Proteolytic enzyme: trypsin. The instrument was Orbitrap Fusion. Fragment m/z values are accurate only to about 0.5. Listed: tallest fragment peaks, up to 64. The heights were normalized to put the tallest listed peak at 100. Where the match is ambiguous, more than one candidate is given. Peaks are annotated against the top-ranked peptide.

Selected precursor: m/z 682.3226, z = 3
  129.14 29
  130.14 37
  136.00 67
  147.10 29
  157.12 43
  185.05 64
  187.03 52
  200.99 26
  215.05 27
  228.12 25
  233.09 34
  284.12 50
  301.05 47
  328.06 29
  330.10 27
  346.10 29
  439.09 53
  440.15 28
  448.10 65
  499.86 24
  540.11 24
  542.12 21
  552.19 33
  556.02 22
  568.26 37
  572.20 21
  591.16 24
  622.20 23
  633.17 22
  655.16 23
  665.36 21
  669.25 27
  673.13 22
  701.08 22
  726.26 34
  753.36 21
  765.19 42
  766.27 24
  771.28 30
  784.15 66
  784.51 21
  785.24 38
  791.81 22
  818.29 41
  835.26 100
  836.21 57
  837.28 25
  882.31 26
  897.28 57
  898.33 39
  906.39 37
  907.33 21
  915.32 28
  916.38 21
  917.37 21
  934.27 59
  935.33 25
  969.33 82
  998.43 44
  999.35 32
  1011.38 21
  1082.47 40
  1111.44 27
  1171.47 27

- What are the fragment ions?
  147.10 y1 +K; 439.09 y3 +YE; 568.26 y4 +E; 669.25 y5 +T; 784.15 y6 +D; 897.28 y7 +I; 998.43 y8 +T; 499.86 y8++; 1111.44 y9 +L; 556.02 y9++; 301.05 b2 +YH; 448.10 b3 +F; 835.26 b7; 934.27 b8 +V; 136.00 immonium Y; 836.21 b7 isotope; 898.33 y7 isotope; 935.33 b8 isotope; 999.35 y8 isotope

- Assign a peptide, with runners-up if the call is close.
  YHFTNDGVLTIDTEYEK
How sure: 0.99

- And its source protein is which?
  Chromophore lyase CpcS/CpeS 4 (cpcS4, Q10XA5), residues 122 to 138.

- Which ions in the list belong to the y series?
  y1, y3, y4, y5, y6, y7, y8 and y9.